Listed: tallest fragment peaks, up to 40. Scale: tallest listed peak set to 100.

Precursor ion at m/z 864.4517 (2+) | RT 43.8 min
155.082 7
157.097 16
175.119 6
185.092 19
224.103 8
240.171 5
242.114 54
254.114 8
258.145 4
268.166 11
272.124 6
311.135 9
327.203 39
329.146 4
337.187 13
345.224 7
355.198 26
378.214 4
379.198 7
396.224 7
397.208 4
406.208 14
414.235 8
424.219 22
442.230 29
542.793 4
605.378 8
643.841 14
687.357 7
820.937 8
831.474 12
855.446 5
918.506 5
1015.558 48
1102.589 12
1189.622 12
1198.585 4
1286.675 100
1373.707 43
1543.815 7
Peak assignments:
y1 +R	175.119
y3 +GL	345.224
y5 +FL	605.378
y7 +PE	831.474
y8 +S	918.506
y9 +P	1015.558
y10 +S	1102.589
y11 +S	1189.622
y12 +P	1286.675
y12^2	643.841
y13 +S	1373.707
y13^2	687.357
y15 +GL	1543.815
y16^2 +P	820.937
b2 +SP	185.092
b3 +G	242.114
b4 +L	355.198
b5 +S	442.230
y10-18^2	542.793
b3-18	224.103
b4-18	337.187
b5-18	424.219
a2	157.097
a4	327.203
a5	414.235
prec-18^2	855.446
PG internal	155.082
SPS-18 internal	254.114
GLS internal	258.145
PGL internal	268.166
SPS internal	272.124
Sequence: SPGLSPSSPSPEFLGLR
Confidence: firm
Modifications: none | Precursor mass error: -0.1 ppm | Backbone bonds with an ion: 13 of 16 | Observed mass: 1726.889 Da | Order not shown by the fragments: P11-E12, F13-L14, G15-L16

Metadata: Sample details: run type: standard. Fragmentation: HCD. No biological sample was used; the peptides were synthesised.